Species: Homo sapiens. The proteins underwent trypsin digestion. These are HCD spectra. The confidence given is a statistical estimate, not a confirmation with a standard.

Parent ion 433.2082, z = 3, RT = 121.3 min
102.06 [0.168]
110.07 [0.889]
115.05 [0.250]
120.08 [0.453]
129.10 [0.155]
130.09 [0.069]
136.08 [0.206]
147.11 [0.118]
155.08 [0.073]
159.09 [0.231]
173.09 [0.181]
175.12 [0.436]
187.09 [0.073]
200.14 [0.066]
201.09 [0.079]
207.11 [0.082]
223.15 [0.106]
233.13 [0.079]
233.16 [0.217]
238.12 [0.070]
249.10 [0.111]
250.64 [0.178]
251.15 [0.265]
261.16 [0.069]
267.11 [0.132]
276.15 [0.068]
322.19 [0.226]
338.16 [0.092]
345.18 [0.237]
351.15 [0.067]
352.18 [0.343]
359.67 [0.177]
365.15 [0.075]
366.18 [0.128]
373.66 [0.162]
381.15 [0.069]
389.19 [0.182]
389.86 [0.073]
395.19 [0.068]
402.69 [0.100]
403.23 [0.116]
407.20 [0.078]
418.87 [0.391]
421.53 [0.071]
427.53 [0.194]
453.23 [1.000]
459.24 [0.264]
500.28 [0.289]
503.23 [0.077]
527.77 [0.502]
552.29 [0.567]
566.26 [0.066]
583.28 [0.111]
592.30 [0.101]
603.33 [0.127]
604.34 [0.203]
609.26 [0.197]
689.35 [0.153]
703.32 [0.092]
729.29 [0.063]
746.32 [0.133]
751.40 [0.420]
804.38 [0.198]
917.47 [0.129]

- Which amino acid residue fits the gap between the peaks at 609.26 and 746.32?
  Here the gap is 137.06, a match for histidine (H) with its residue mass of 137.06.

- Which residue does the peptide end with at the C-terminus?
  Arginine (R).

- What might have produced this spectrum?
  (carb)-AEHLDHVMFR, secure

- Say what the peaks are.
  453.23: y3+ | 110.07: immonium H | 552.29: y4+ | 527.77: y8++ | 120.08: immonium F | 175.12: y1+ | 352.18: y8+++ | 459.24: y7++ | 115.05: b1+ | 345.18: y5++ | 322.19: y2+ | 804.38: y6+ | 609.26: b5+ | 427.53: prec-NH3+++ | 102.06: immonium E | 373.66: b6++ | 689.35: y5+ | 746.32: b6+ | 267.11: int(EH) | 917.47: y7+ | 366.18: int(HLD) | 583.28: y9-H2O++ | 249.10: int(EH-H2O) | 402.69: y6++ | 503.23: int(HLDH) | 381.15: b3+ | 395.19: y9+++